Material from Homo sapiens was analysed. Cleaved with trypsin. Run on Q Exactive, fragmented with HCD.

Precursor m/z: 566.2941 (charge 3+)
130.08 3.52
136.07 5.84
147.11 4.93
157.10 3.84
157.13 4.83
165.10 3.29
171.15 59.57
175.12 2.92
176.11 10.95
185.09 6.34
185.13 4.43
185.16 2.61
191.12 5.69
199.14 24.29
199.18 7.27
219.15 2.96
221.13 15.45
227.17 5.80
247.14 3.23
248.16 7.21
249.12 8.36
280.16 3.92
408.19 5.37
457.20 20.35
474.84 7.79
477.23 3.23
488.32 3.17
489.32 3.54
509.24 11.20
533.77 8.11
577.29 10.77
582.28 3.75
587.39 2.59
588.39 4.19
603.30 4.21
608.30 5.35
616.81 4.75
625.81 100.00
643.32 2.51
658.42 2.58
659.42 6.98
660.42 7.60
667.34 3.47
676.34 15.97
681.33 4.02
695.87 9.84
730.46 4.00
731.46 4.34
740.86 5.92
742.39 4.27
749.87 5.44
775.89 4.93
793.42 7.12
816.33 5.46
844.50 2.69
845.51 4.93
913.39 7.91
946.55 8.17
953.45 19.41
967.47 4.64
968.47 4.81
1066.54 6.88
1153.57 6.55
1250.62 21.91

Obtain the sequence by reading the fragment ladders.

Neutral mass 1695.860 Da (precursor m/z 566.2941, 3+).

The y ladder begins at 19.018 (water plus a proton) and is read from the C-terminus:
y1 147.11: +128.09 = K
y2 248.16: +101.05 = T
y3 408.19: +160.03 = C(+57.02)
y4 509.24: +101.05 = T
y5 608.30: +99.06 = V
y6 793.42: +185.12 = K(+57.02)
y7 953.45: +160.03 = C(+57.02)
y8 1066.54: +113.09 = L/I
y9 1153.57: +87.03 = S
y10 1250.62: +97.05 = P
From the end of the y ladder to the whole peptide (MH+): 446.25 = unidentified residues

Reading, N- to C-terminus: [446.25]PSLC[Carbamidomethyl]K[Carbamidomethyl]VTC[Carbamidomethyl]TK (unresolved stretches are given as masses). Read L as L or I.

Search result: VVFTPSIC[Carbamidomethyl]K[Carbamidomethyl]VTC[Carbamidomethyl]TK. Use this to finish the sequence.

VVFT weighs 446.253, for the gap of 446.25.
The peptide's calculated mass is 1695.869 Da.

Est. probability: 0.90
Ions assigned: {"y(1)-NH3": 130.08, "y(1)": 147.11, "internal PS-CO": 157.10, "a(2)": 171.15, "internal PS": 185.09, "b(2)": 199.14, "internal VF-CO": 219.15, "internal FT-CO": 221.13, "internal VF": 247.14, "y(2)": 248.16, "internal FT": 249.12, "y(3)": 408.19, "y(7)^2+": 477.23, "y(4)": 509.24, "y(8)^2+": 533.77, "y(9)^2+": 577.29, "y(5)": 608.30, "y(10)-H2O^2+": 616.81, "y(10)^2+": 625.81, "internal PSIC[Carbamidomethyl]K[Carbamidomethyl]": 643.32, "y(11)^2+": 676.34, "y(12)-H2O^2+": 740.86, "internal PSIC[Carbamidomethyl]K[Carbamidomethyl]V": 742.39, "y(12)^2+": 749.87, "b(13)^2+": 775.89, "y(6)": 793.42, "y(7)": 953.45, "y(8)": 1066.54, "y(9)": 1153.57, "y(10)": 1250.62}